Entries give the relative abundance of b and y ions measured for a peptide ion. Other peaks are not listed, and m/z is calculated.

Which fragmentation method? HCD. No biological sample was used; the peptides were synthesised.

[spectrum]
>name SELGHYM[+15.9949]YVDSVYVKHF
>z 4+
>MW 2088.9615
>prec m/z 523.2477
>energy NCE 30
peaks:
166.086=789 <y1+>;
217.082=999 <b2+>;
303.145=719 <y2+>;
330.166=40 <b3+>;
347.190=390 <y5++>;
396.724=90 <y6++>;
417.676=20 <b7++>;
431.240=330 <y3+>;
440.240=210 <y7++>;
497.753=180 <y8++>;
499.208=40 <b8++>;
530.309=290 <y4+>;
547.287=539 <y9++>;
568.601=140 <y13+++>;
587.608=250 <y14+++>;
606.255=50 <b10++>;
625.303=509 <y15+++>;
628.819=60 <y10++>;
693.372=869 <y5+>;
792.440=90 <y6+>;
834.345=30 <b7+>;
879.472=110 <y7+>;
880.909=30 <y14++>;
994.499=230 <y8+>;
997.408=40 <b8+>;
1093.568=420 <y9+>

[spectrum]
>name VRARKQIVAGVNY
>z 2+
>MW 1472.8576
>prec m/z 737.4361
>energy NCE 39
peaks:
182.081=407 <y1+>;
256.177=139 <b2+>;
296.124=349 <y2+>;
327.214=81 <b3+>;
370.238=372 <b6++>;
426.780=325 <b7++>;
476.314=418 <b8++>;
483.315=151 <b4+>;
511.833=279 <b9++>;
540.343=999 <b10++>;
589.878=325 <b11++>;
611.410=349 <b5+>;
646.899=418 <b12++>;
739.469=105 <b6+>;
852.553=70 <b7+>;
1079.680=105 <b10+>;
1218.695=128 <y11+>

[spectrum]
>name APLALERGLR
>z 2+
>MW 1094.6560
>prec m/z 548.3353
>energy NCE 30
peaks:
169.097=500 <b2+>;
175.119=999 <y1+>;
282.181=390 <b3+>;
288.203=50 <y2+>;
345.224=250 <y3+>;
353.218=260 <b4+>;
372.230=40 <y6++>;
407.748=130 <y7++>;
464.290=170 <y8++>;
466.302=50 <b5+>;
501.326=470 <y4+>;
512.817=689 <y9++>;
595.345=280 <b6+>;
630.368=70 <y5+>;
743.452=160 <y6+>;
751.446=140 <b7+>;
814.489=190 <y7+>;
921.552=450 <b9+>;
927.573=160 <y8+>

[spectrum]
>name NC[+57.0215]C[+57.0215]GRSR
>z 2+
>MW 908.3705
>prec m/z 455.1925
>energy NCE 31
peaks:
175.119=999 <y1+>;
262.151=591 <y2+>;
275.081=816 <b2+>;
318.156=387 <y5++>;
398.171=795 <y6++>;
435.112=184 <b3+>;
475.274=245 <y4+>;
635.304=347 <y5+>;
648.234=245 <b5+>;
735.266=184 <b6+>

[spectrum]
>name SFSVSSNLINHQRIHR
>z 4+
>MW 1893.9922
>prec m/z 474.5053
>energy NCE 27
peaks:
175.119=40 <y1+>;
235.108=130 <b2+>;
322.140=20 <b3+>;
355.214=10 <y5++>;
423.744=30 <y6++>;
463.260=30 <y11+++>;
480.765=140 <y7++>;
492.271=180 <y12+++>;
525.294=60 <y13+++>;
537.307=200 <y8++>;
554.305=140 <y14+++>;
593.849=90 <y9++>;
603.327=10 <y15+++>;
650.871=130 <y10++>;
694.387=170 <y11++>;
737.903=999 <y12++>;
787.437=30 <y13++>

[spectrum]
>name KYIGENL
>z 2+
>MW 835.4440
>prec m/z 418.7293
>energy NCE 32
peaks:
132.102=843 <y1+>;
246.145=266 <y2+>;
292.166=333 <b2+>;
405.250=999 <b3+>;
432.209=33 <y4+>;
462.271=544 <b4+>;
545.293=44 <y5+>;
591.314=721 <b5+>;
705.357=355 <b6+>

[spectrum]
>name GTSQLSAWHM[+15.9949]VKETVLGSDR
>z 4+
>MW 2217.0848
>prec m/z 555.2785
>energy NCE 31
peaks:
159.076=250 <b2+>;
175.119=200 <y1+>;
274.145=100 <y5++>;
323.680=10 <y6++>;
377.178=80 <y3+>;
434.199=999 <y4+>;
463.238=60 <y12+++>;
487.251=30 <b5+>;
502.772=90 <y9++>;
525.265=60 <y13+++>;
547.283=839 <y5+>;
548.944=60 <y14+++>;
552.306=30 <y10++>;
577.954=200 <y15+++>;
615.649=200 <y16+++>;
625.824=130 <y11++>;
646.352=170 <y6+>;
658.335=30 <y17+++>;
687.346=140 <y18+++>;
694.354=260 <y12++>;
747.400=200 <y7+>;
787.393=160 <y13++>;
822.912=100 <y14++>;
866.428=290 <y15++>;
876.442=140 <y8+>;
922.970=220 <y16++>;
1004.537=50 <y9+>

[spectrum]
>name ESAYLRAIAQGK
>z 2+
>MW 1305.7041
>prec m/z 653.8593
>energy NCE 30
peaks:
147.113=320 <y1+>;
204.134=999 <y2+>;
217.082=110 <b2+>;
288.119=110 <b3+>;
332.193=240 <y3+>;
403.230=639 <y4+>;
510.303=230 <y9++>;
545.822=290 <y10++>;
589.338=599 <y11++>;
720.367=120 <b6+>;
743.452=160 <y7+>;
856.536=220 <y8+>;
904.489=689 <b8+>;
975.526=719 <b9+>;
1019.600=190 <y9+>;
1090.637=110 <y10+>;
1103.584=829 <b10+>;
1160.606=410 <b11+>

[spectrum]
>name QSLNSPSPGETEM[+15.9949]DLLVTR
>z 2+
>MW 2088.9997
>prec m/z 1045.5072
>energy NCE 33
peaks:
175.119=170 <y1+>;
216.098=260 <b2+>;
276.167=400 <y2+>;
329.182=230 <b3+>;
375.235=340 <y3+>;
443.225=150 <b4+>;
488.319=270 <y4+>;
530.257=170 <b5+>;
601.403=450 <y5+>;
627.310=10 <b6+>;
688.840=999 <y12++>;
714.342=70 <b7+>;
716.430=140 <y6+>;
732.356=150 <y13++>;
780.882=470 <y14++>;
824.398=150 <y15++>;
863.466=120 <y7+>;
981.478=20 <y18++>;
992.508=110 <y8+>;
1093.556=290 <y9+>;
1222.598=80 <y10+>;
1279.620=110 <y11+>;
1376.673=739 <y12+>;
1463.705=170 <y13+>;
1560.757=579 <y14+>;
1647.789=100 <y15+>;
1761.832=40 <y16+>

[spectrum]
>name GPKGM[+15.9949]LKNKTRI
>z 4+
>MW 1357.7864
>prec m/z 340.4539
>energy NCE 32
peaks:
132.102=30 <y1+>;
155.081=130 <b2+>;
259.176=20 <y4++>;
283.176=70 <b3+>;
288.203=360 <y2+>;
291.527=20 <y7+++>;
316.198=130 <y5++>;
340.198=110 <b4+>;
359.546=50 <y9+++>;
380.245=300 <y6++>;
389.251=999 <y3+>;
402.245=70 <y10+++>;
434.596=50 <y11+++>;
436.787=160 <y7++>;
487.233=40 <b5+>;
517.346=370 <y4+>;
538.816=250 <y9++>;
600.317=30 <b6+>;
602.863=80 <y10++>;
614.353=170 <b11++>;
631.389=659 <y5+>;
759.484=120 <y6+>;
872.568=50 <y7+>

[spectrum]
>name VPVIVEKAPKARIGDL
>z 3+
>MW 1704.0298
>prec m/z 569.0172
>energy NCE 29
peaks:
132.102=49 <y1+>;
197.128=487 <b2+>;
296.197=98 <b3+>;
409.281=49 <b4+>;
435.264=195 <y8++>;
470.782=73 <y9++>;
534.830=146 <y10++>;
599.351=122 <y11++>;
644.373=49 <y6+>;
648.885=487 <y12++>;
705.427=999 <y13++>;
754.962=707 <y14++>;
803.488=414 <y15++>;
869.520=195 <y8+>;
940.557=73 <y9+>;
1068.652=24 <y10+>

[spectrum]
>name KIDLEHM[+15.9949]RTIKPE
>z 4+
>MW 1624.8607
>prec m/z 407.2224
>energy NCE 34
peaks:
148.060=70 <y1+>;
242.186=20 <b2+>;
245.113=999 <y2+>;
343.183=50 <y8+++>;
357.213=60 <b3+>;
368.703=10 <b6++>;
372.224=60 <y6++>;
373.208=90 <y3+>;
423.892=60 <y10+++>;
445.742=70 <y7++>;
461.259=20 <b11+++>;
462.234=70 <y11+++>;
470.297=30 <b4+>;
499.929=70 <y12+++>;
514.271=130 <y8++>;
570.795=50 <b9++>;
578.793=60 <y9++>;
587.340=30 <y5+>;
599.340=10 <b5+>;
627.337=20 <b10++>;
635.335=50 <y10++>;
692.848=90 <y11++>;
743.441=10 <y6+>;
1140.583=20 <b9+>

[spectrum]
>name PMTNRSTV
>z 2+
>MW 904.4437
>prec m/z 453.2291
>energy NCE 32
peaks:
118.086=70 <y1+>;
219.134=30 <y2+>;
229.101=100 <b2+>;
300.650=20 <b5++>;
330.148=20 <b3+>;
344.166=20 <b6++>;
394.690=40 <b7++>;
462.267=30 <y4+>;
576.310=100 <y5+>;
600.292=20 <b5+>;
677.358=999 <y6+>;
687.324=30 <b6+>;
788.372=40 <b7+>;
808.398=859 <y7+>